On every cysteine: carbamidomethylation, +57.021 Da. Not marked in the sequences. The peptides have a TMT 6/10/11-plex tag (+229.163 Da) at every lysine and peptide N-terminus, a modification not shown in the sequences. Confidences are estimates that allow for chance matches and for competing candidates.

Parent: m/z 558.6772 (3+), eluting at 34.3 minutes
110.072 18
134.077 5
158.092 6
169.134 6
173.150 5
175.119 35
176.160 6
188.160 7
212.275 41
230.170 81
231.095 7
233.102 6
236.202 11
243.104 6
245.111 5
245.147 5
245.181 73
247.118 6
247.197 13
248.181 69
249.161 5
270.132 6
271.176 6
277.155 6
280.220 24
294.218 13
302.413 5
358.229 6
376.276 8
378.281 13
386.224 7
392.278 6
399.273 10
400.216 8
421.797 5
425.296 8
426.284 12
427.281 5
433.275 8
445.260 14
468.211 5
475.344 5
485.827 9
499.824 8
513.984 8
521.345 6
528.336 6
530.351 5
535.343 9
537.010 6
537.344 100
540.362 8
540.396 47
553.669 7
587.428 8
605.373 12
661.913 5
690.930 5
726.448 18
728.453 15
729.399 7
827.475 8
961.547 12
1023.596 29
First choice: KPVSGAAM[+15.9949]GLIR, strong, 90%
Monoisotopic mass: 1673.0064 Da; Error: +2.0 ppm; Cleavages seen: 5 of 11; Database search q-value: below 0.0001; Neutral mass: 1673.010 Da
Assigned peaks: {"158.092": "y1-NH3", "175.119": "y1", "230.170": "cleaved tag", "271.176": "y2-NH3", "294.218": "b1++", "392.278": "b3++", "427.281": "b4-NH3++", "499.824": "b6++", "535.343": "b7++", "537.344": "parent-CH4SO+++", "587.428": "b1", "827.475": "y9-CH4SO", "1023.596": "y11-CH4SO"}

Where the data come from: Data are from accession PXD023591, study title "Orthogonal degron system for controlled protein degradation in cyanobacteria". Derived from Synechococcus elongatus PCC 7942 = FACHB-805. Experimental condition: strain: PCC 7942; method: TMT labelling, nanoLC-MS/MS Q Exactive HF-X, HCD DDA; mixed conditions: uninduced, 2 h induced, 4 h induced degron system (3 replicates each). Peptides were generated by digestion with trypsin.